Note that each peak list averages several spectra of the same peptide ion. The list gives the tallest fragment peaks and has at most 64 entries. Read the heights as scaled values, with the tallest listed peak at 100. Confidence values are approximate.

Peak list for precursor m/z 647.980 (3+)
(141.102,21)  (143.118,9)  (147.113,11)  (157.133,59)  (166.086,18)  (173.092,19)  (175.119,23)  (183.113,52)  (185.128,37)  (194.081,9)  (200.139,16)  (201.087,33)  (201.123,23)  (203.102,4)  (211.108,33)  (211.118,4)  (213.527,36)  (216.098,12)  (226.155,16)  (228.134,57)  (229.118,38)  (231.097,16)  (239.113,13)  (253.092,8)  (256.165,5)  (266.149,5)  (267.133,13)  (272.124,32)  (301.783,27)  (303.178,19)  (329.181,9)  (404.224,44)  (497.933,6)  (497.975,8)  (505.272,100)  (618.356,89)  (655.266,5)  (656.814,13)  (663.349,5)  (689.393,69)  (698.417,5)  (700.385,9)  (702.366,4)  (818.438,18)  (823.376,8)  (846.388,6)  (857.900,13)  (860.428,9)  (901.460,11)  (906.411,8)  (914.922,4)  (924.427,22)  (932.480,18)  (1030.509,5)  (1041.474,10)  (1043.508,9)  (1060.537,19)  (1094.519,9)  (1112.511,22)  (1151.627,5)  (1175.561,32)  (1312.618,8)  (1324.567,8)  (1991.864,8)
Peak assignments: 618.356 (y6); 216.098 (b2); 1324.567 (b12)
Proposed peptide: NTEATHDQNEALTTGARL (prob. 60%)

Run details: Biological source: Escherichia coli. Fragmentation by HCD.